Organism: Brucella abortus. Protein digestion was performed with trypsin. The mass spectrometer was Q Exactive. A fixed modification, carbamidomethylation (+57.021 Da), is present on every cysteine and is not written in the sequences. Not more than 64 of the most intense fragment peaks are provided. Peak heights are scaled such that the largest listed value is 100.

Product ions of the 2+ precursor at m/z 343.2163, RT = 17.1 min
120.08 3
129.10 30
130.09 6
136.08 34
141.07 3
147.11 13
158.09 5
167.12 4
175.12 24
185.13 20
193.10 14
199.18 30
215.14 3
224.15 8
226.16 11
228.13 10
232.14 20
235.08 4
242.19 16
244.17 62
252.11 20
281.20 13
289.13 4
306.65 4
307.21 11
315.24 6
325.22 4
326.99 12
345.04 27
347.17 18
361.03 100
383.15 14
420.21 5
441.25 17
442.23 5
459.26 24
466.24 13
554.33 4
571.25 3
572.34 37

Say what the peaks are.
- y1, 147.11
- y2, 244.17
- b3, 228.13
- y1-NH3, 130.09
- y2-H2O, 226.16
- a2, 129.10

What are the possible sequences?
GVALTPK, 85%

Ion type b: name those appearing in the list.
b3.